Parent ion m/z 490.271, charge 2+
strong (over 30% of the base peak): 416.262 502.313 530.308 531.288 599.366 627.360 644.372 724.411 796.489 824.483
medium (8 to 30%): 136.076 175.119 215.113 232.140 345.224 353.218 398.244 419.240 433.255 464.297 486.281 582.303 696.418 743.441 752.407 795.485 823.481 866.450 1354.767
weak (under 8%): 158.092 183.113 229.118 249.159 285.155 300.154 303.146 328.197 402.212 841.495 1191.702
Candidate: LNGLYPFR
Confidence: near certain
Not ruled out: nothing close
PTMs: none | Formula: C47H70N12O11 | Share of listed intensity explained: 15% | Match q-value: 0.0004 | Measured neutral mass: 978.527 Da
Peak labels: 136.076 [Imm-Y] | 158.092 [y1-NH3] | 175.119 [y1] | 285.155 [b3] | 398.244 [b4] | 402.212 [y3-NH3] | 419.240 [y3] | 582.303 [y4] | 752.407 [y6] | 866.450 [y7]

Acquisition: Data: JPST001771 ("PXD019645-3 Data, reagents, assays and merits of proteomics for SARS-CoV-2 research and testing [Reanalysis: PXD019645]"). Sample details: material: cells. Protein cleavage by trypsin. Instrument used: Orbitrap Fusion Lumos.